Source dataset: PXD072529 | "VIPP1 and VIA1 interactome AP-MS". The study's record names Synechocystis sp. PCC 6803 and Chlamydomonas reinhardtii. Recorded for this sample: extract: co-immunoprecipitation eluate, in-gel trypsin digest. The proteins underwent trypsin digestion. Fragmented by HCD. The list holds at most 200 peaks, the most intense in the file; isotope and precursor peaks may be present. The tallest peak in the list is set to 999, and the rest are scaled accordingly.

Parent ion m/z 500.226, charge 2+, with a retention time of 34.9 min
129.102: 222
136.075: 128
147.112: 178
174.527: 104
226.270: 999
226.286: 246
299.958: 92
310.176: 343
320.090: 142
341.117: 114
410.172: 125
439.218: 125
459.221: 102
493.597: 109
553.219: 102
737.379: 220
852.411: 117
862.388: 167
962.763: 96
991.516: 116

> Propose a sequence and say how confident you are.
M(ox)DGLQEYK
Estimated confidence: firm, 99%
Other contenders: none

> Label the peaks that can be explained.
y1-H2O 129.102, immonium Y 136.075, y1 147.112, y2 310.176, b3 320.090, y3 439.218, y6 737.379, y7 852.411

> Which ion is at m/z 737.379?
Peak m/z 737.379 -> y6: the last 6 residues (GLQEYK), charge 1+.

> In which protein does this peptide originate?
DNA-directed RNA polymerase subunit (rpoC1, A0A218N8D6, Chlamydomonas reinhardtii), residues 590 to 597.

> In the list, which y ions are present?
y1, y2, y3, y6 and y7.